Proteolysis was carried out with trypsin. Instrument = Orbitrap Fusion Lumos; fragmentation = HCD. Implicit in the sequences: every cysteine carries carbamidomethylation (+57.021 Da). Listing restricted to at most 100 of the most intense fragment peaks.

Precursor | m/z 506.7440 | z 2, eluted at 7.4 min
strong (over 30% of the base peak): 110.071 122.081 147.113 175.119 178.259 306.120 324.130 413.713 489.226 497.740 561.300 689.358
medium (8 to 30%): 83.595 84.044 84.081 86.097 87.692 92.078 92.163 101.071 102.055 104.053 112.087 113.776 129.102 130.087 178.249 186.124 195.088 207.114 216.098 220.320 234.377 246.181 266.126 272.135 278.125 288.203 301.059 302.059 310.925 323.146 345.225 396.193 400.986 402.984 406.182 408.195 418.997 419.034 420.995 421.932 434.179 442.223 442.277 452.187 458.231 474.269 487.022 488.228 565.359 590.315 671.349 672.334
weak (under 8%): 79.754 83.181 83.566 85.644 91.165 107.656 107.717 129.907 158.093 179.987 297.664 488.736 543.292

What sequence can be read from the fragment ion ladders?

The 2+ precursor ion, m/z 506.7440, has neutral mass 1011.473 Da.

y ladder (C-terminus first), start = water + proton (19.018):
y1 175.119: +156.101 = R
y2 288.203: +113.084 = L/I
y3 345.225: +57.022 = G
y4 474.269: +129.044 = E
y5 561.300: +87.031 = S
y6 689.358: +128.058 = Q
Subtract the last y ion from the whole peptide (MH+): 323.12 = a gap that may be H + W (this step gives no order)

For the b series, read from the N-terminus and start from a proton (1.007):
b ion 324.130: +323.123 = a gap that may be H + W (this step gives no order)
b ion 452.187: +128.057 = Q

Putting the steps together: [323.123 Da]QSEGLR. This is not a full sequence. Mass does not tell L from I, so L stands for either.

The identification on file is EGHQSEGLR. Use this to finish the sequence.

323.123: EGH, 323.123 by calculation
The peptide's calculated mass is 1011.473 Da.

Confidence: almost certain
Assigned peaks:
175.12: y1
288.20: y2
345.23: y3
474.27: y4
561.30: y5
689.36: y6
413.71: y7^2+
442.22: y8^2+
324.13: b3
452.19: b4
158.09: y1-17
543.29: y5-18
671.35: y6-18
672.33: y6-17
306.12: b3-18
434.18: b4-18
102.06: a1
497.74: prec-18^2+
195.09: int GH
216.10: int QS
266.13: int HQ
323.15: int GHQ
84.04: imm E-18
86.10: imm L/I
101.07: imm Q
110.07: imm H
112.09: imm R-17